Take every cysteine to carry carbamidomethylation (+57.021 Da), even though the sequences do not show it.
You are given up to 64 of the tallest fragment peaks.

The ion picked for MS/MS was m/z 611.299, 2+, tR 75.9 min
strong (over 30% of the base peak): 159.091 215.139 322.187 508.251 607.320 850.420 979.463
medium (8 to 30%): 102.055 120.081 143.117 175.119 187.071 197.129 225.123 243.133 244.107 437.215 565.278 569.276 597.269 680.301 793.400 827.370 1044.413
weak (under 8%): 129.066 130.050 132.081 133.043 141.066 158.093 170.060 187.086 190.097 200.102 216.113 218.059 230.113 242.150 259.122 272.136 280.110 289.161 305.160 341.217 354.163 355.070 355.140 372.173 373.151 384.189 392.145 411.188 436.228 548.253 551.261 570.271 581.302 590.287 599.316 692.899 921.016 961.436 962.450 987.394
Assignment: ELEGWVADFR (very strong)
Theoretical neutral mass: 1220.5826 Da
Species: Drosophila melanogaster
Measured neutral mass: 1220.583 Da
Peak assignments:
  102.055 a1
  120.081 imm F
  158.093 y1-NH3
  159.091 imm W
  175.119 y1
  187.071 int EG
  215.139 a2
  216.113 int GW-CO
  225.123 b2-H2O
  243.133 b2
  244.107 int GW
  305.160 y2-NH3
  322.187 y2
  354.163 b3-H2O
  355.140 int EGW-H2O
  372.173 b3
  373.151 int EGW
  411.188 b4-H2O
  437.215 y3
  508.251 y4
  590.287 y5-NH3
  597.269 b5-H2O
  607.320 y5
  793.400 y6
  850.420 y7
  979.463 y8

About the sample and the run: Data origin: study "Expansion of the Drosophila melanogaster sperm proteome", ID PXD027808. The material is from Drosophila melanogaster. Conditions of this sample: strain: w1118; material: sperm from seminal vesicles; time: 7 days old; medium: cornmeal medium. The proteins underwent trypsin digestion. Mass spectrometer: Q Exactive.